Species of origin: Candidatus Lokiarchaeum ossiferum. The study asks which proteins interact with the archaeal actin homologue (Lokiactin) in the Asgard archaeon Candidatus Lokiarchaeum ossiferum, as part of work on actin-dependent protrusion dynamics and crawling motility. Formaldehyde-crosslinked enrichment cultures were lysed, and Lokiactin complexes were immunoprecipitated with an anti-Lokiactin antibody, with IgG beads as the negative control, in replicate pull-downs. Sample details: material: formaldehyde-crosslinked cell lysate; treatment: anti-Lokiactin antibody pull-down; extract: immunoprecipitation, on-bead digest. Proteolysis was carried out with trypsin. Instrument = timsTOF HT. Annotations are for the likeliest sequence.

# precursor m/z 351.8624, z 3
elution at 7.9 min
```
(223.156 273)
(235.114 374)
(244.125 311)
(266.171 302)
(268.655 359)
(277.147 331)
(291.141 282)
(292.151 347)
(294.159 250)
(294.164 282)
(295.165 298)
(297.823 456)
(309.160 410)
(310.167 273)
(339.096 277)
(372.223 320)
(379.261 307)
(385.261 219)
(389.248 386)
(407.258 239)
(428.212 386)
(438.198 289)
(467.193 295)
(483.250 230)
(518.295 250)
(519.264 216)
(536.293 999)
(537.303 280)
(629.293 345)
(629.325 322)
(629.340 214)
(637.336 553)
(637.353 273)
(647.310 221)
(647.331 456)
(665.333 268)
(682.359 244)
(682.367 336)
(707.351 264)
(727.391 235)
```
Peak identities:
389.248  y(3)+ +NKK
518.295  y(4)+ +E
647.331  y(5)+ +E
294.164  b(2)+ +RH
407.258  b(3)+ +L
536.293  b(4)+ +E
268.655  b(4)++
665.333  b(5)+ +E
372.223  y(3)-NH3+
629.325  y(5)-H2O+
519.264  b(4)-NH3+
266.171  a(2)+
379.261  a(3)+
637.336  a(5)+
First choice: RHLEENKK, probable, 95%
Modified residues: none | Formula: C44H76N16O14 | Precursor error: -6.9 ppm | Bond coverage: 4 of 7 | From protein: Small ribosomal subunit protein uS15 (rps15, A0ABY6HJY6) | Protein positions: 100-107 | Organism: Candidatus Lokiarchaeum | Observed mass: 1052.565 Da | Order taken from the database: R1-H2, N6-K8